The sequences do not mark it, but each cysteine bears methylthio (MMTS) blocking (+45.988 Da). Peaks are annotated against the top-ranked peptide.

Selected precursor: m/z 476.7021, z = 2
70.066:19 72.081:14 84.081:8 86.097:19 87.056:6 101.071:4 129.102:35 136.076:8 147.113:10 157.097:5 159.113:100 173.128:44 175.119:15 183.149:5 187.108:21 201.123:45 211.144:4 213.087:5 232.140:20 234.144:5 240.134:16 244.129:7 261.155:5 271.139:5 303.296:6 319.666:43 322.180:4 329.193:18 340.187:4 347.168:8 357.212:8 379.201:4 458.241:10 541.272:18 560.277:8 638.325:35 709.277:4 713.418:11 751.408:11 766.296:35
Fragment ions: 72.081 imm V; 87.056 imm N; 159.113 a2; 175.119 y1; 187.108 b2; 232.140 y2; 244.129 b3; 347.168 y3; 560.277 y5; 709.277 y6; 766.296 y7
Best hit: SVGCNVDGR (confident)
Modified residues: only the fixed ones; Intensity explained: 37%; Taxon: Mus musculus; Precursor neutral mass: 951.390 Da; Cleavage: one end was not made by the enzyme

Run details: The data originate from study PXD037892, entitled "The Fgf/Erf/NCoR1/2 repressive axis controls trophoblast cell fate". The sample was taken from Mus musculus. The study asks how Fgf/Erk signalling inhibition in mouse trophoblast stem cells turns the repressor Erf into a partner of the NCoR1/2 co-repressor complex to drive differentiation. Flag-tagged Erf or Tbl1x was pulled down from nuclear extracts of PD0325901-treated cells and interactors were identified by mass spectrometry. These two runs are Tbl1x-3xFlag pull-downs after PD treatment. Recorded for this sample: strain: TSGFP trophoblast stem cell line; material: trophoblast stem cells; genotype: Tbl1x-3xFlag overexpression; treatment: PD0325901; dose: 3 µM; extract: anti-FLAG co-immunoprecipitation of nuclear extract, on-bead digest; method: Q Exactive HF. The peptides result from digestion with trypsin. The peptide ions were fragmented by HCD.